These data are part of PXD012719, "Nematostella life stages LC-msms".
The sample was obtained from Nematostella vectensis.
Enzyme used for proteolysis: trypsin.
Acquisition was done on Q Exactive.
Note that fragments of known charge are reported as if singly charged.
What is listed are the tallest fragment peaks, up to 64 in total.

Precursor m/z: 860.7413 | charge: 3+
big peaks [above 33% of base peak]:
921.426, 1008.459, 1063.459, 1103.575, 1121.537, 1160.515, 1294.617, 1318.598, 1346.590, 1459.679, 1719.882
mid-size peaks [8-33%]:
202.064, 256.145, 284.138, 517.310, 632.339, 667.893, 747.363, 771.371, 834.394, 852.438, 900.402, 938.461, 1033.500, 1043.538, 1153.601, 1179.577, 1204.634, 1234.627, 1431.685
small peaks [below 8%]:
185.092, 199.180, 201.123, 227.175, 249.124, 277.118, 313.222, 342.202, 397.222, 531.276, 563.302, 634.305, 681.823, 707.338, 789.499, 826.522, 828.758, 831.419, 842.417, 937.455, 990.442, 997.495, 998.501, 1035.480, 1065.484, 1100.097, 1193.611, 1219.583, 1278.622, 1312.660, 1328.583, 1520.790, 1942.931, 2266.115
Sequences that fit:
* TTFFHHEYPWILSSSDDQTIR: high
Chemical formula: C118H166N30O36 | Error: -2.3 ppm | Cleavages seen: 12 of 20 | From protein: Coatomer subunit alpha (NEMVEDRAFT_v1g187173, A7S9A4) | Protein positions: 98-118
Identified fragments: y9 (1008.46) | b10 (1346.59) | y10 (1121.54) | b8 (1063.46) | a10 (1318.60) | b11 (1459.68) | y8 (921.43) | b9 (1160.52) | int. PW (284.14) | y7 (834.39) | a11 (1431.69) | y5 (632.34) | y11 (1234.63) | b7 (900.40) | int. PW-28 (256.15) | y4 (517.31) | y6 (747.36) | int. IL-28 (199.18) | int. PWI (397.22) | b10-18 (1328.58) | int. LS (201.12) | int. TF (249.12) | b2-18 (185.09) | int. IL (227.18) | y9-18 (990.44) | b5 (634.31)